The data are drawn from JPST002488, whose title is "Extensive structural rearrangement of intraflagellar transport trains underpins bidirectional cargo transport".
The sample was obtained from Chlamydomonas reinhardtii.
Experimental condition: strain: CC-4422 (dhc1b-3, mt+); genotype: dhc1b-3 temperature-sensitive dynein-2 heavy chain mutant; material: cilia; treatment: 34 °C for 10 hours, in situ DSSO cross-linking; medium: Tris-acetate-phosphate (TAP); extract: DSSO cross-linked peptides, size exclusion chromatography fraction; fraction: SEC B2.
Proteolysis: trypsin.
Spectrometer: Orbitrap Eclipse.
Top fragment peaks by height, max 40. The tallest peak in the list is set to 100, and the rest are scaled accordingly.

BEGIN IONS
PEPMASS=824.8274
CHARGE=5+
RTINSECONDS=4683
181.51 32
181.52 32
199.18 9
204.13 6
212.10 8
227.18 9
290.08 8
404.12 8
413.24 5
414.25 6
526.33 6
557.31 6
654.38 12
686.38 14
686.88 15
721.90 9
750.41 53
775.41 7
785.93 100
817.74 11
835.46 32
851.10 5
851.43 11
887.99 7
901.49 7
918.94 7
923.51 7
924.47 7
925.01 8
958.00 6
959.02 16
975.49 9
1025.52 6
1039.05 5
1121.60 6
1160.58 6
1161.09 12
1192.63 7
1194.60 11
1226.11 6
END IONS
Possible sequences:
- ILADLQPADVEVHFIIAAC[+57.0215]ENMVAGAGLRPGDILTSASGK	0.90
Molecular formula: C180H295N49O57S2; Error: -3.1 ppm; Bonds covered: 16 of 39; Protein's organism: Chlamydomonas reinhardtii; Residues the ladder does not order: A3-D4, P7-I16, G27-S38, G39-K40
Peak assignments:
y2: 204.13
y14(2+): 686.38
y15(2+): 721.90
y16(2+): 750.41
y17(2+): 785.93
y18(2+): 835.46
y18(3+): 557.31
y20(2+): 958.00
b2: 227.18
b4: 413.24
b5: 526.33
b6: 654.38
b16(2+): 887.99
b17(2+): 923.51
b18(2+): 959.02
b19(2+): 1039.05
b21(2+): 1160.58
b22(2+): 1226.11
a2: 199.18
internal C[+57.0215]E: 290.08
internal C[+57.0215]EN: 404.12
y14(2+)+i: 686.88
b21(2+)+i: 1161.09